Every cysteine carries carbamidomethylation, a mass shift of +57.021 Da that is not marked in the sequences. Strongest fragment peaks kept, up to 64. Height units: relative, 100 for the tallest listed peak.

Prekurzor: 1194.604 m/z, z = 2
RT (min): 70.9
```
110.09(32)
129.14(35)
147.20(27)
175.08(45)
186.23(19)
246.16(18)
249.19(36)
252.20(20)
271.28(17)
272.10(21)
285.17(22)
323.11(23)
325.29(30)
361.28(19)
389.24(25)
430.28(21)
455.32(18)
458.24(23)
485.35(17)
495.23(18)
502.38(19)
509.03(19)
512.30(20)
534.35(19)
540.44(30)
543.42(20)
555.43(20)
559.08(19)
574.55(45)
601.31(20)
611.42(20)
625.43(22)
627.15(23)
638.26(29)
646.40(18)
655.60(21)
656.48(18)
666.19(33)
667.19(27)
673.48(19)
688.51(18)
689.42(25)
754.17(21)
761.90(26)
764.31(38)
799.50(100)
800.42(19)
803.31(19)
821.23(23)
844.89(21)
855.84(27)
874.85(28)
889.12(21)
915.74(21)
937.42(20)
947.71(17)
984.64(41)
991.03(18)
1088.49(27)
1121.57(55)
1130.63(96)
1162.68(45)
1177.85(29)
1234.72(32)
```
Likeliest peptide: M[Oxidation]TEFDNLTWLHGKPQGSGLLK (high)
Modifications: oxidation on M1 | Formula: C107H166N28O32S | Monoisotopic mass: 2387.1944 Da | Cleavages seen: 8 of 20 | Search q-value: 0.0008
Annotated peaks: [(147.20, "y1"), (430.28, "y4"), (574.55, "y6"), (799.50, "y8"), (984.64, "y10"), (1234.72, "y12"), (249.19, "b2"), (754.17, "b6"), (129.14, "y1-H2O"), (1121.57, "y11 or b20^2+"), (110.09, "imm H"), (800.42, "y8 iso1")]

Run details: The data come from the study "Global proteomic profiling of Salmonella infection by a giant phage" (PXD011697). Sample details: organism: Salmonella enterica serovar Typhimurium; material: cells; medium: M9CA medium with glucose. The peptides come from proteins digested with trypsin. What were the spectra measured on? Orbitrap Fusion Lumos. Fragment m/z values are accurate only to about 0.5.